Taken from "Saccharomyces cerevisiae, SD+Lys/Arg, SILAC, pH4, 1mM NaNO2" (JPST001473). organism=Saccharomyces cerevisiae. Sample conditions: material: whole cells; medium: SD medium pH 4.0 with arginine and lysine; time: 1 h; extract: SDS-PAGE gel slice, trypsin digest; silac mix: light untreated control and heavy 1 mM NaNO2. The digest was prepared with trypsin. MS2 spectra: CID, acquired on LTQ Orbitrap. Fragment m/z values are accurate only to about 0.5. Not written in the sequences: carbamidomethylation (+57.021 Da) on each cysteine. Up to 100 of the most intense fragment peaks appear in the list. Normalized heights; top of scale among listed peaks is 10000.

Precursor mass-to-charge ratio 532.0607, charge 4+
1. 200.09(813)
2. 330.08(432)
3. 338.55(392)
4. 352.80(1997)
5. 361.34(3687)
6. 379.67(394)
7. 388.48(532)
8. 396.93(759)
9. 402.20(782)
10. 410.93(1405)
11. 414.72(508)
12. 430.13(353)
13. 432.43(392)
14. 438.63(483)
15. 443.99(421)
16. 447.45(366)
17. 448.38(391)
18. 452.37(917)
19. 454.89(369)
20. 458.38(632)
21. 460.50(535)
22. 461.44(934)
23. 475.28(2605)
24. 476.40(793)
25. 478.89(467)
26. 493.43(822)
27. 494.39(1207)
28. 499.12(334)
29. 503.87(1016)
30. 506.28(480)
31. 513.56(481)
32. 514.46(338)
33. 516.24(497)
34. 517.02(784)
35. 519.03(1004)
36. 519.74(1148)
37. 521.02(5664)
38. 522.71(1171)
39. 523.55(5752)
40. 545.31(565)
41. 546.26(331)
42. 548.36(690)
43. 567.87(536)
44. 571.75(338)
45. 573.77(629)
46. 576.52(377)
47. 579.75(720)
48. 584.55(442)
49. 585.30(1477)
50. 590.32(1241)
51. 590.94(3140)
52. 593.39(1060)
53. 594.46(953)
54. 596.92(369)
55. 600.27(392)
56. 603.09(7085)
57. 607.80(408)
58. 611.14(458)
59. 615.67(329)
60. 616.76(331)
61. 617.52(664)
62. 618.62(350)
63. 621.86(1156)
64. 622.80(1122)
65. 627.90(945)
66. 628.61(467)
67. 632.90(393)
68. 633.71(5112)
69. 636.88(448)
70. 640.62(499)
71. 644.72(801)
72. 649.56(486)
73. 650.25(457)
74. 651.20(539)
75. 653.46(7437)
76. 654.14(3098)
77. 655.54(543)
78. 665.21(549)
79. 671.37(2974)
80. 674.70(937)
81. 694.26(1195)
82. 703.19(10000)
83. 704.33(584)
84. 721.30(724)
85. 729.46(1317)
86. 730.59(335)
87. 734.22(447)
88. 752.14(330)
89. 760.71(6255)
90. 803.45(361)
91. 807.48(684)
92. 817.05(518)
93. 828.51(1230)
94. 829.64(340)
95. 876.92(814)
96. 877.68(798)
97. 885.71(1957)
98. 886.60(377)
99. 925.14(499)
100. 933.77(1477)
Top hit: NLKHIDVTFTKVNNQLIK [99%]
Modifications: none; Formula: C96H161N27O27; Calculated monoisotopic mass: 2124.2055 Da; Cleavages seen: 11 of 17; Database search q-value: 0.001; Precursor neutral mass: 2124.214 Da; Residues whose order the peaks leave open: F9-K11, N13-L16, I17-K18
Fragment annotation: 200.09 (a2) | 361.34 (b6(2+)) | 410.93 (b7(2+)) | 461.44 (b8(2+)) | 475.28 (b4-H2O) | 476.40 (b4-H2O isotope) | 493.43 (b4) | 585.30 (b10(2+) or b15(3+)) | 590.94 (y15(3+)) | 603.09 (y10(2+)) | 633.71 (y16(3+)) | 653.46 (y11(2+)) | 671.37 (y17(3+)) | 703.19 (y12(2+)) | 729.46 (y6) | 730.59 (y6 isotope) | 760.71 (y13(2+)) | 828.51 (y7) | 829.64 (y7 isotope) | 885.71 (y15(2+)) | 933.77 (b16(2+))